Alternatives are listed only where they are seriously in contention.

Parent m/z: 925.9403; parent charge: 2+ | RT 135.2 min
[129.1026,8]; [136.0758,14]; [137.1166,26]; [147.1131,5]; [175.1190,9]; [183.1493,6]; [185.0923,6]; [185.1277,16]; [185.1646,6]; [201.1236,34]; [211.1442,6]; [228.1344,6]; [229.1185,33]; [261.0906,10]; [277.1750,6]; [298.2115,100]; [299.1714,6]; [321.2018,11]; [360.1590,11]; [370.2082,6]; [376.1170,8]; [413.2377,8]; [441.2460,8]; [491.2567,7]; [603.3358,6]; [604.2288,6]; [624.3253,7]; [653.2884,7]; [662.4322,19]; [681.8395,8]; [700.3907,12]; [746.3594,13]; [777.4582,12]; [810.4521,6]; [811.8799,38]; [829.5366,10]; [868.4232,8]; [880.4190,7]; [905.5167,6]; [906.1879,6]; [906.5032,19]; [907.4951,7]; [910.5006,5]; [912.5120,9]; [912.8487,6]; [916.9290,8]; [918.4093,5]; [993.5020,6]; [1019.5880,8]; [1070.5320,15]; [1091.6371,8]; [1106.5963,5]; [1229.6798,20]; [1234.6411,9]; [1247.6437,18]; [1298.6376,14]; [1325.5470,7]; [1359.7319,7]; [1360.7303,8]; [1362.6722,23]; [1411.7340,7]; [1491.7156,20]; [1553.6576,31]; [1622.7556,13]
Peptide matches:
- DIMEDC[+125.0477]IEDK[+8.0142]LDLR[+10.0083], probability 99%
Mods: N-ethylmaleimide on C6, a heavy SILAC label on K10 and a heavy SILAC label on R14
Calculated monoisotopic mass: 1849.8557 Da
Intensity explained: 59%
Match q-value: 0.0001
Protein: Protein ROP (Rop, Q07327)
Protein positions: 492-505
Taxon: Drosophila melanogaster
Measured neutral mass: 1849.866 Da
Annotated peaks: 185.13 y1; 298.21 y2; 413.24 y3; 662.43 y5; 777.46 y6; 906.50 y7; 1019.59 y8; 1247.64 y9; 624.33 y9^2+; 1362.67 y10; 681.84 y10^2+; 1491.72 y11; 746.36 y11^2+; 1622.76 y12; 811.88 y12^2+; 868.42 y13^2+; 229.12 b2; 360.16 b3; 604.23 b5; 1325.55 b10; 1553.66 b12; 201.12 a2; 916.93 p-H2O^2+; 261.09 int(ME); 376.12 int(MED)

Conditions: Species: Drosophila melanogaster. Sample conditions: strain: S2R+; material: cells; silac mix: Hakai knockdown (heavy) vs lacZ control knockdown (light), forward. Cleaved with trypsin. Spectra from Q Exactive Plus, fragmentation method HCD.